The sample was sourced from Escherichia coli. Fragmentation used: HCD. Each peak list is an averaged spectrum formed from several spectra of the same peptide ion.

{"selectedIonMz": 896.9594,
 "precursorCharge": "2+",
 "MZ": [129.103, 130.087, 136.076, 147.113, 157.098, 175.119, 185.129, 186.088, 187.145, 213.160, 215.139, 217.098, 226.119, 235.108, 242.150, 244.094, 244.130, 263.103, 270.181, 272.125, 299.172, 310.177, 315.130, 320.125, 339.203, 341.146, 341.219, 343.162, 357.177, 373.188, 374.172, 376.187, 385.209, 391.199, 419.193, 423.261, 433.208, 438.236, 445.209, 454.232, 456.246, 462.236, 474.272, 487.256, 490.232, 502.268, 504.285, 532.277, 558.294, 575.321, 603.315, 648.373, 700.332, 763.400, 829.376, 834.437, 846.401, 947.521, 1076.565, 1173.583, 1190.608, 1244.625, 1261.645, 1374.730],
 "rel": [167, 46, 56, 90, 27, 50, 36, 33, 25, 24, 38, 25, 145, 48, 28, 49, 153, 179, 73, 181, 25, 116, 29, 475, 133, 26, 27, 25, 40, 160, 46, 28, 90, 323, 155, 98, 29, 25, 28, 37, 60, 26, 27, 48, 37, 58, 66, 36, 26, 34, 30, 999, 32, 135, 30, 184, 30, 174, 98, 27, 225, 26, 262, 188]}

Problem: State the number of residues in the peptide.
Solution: 16 residues in total.

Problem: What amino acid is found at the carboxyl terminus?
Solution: K (lysine).

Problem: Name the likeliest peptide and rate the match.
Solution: {"FDGVLANELADPQLYK": 0.99}

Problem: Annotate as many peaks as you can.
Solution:
* 129.10 = y1-H2O
* 130.09 = y1-NH3
* 136.08 = immonium Y
* 147.11 = y1
* 157.10 = int GV
* 185.13 = int LA
* 186.09 = int AN
* 213.16 = int VL
* 226.12 = int PQ
* 235.11 = a2
* 242.15 = int QL
* 244.09 = int NE
* 263.10 = b2
* 270.18 = int GVL
* 272.13 = int DGV
* 299.17 = int LAN
* 310.18 = y2
* 315.13 = int ANE
* 320.13 = b3
* 339.20 = int PQL
* 341.15 = int DPQ
* 341.22 = int GVLA
* 357.18 = int NEL
* 385.21 = int DGVL
* 391.20 = a4
* 419.19 = b4
* 423.26 = y3
* 454.23 = int DPQL
* 502.27 = int PQLY
* 504.29 = a5
* 532.28 = b5
* 575.32 = a6
* 603.32 = b6
* 648.37 = y5
* 700.33 = b7-NH3
* 763.40 = y6
* 829.38 = b8-NH3
* 834.44 = y7
* 846.40 = b8
* 947.52 = y8
* 1076.57 = y9
* 1173.58 = y10-NH3
* 1190.61 = y10
* 1244.63 = y11-NH3
* 1261.65 = y11
* 1374.73 = y12

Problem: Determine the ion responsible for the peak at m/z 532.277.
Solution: The peak at m/z 532.277 is the ion b5, which here means the first 5 residues (FDGVL), charge 1+.

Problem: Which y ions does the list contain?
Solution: y1, y2, y3, y5, y6, y7, y8, y9, y10, y11 and y12.

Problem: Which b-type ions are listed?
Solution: b2, b3, b4, b5, b6 and b8.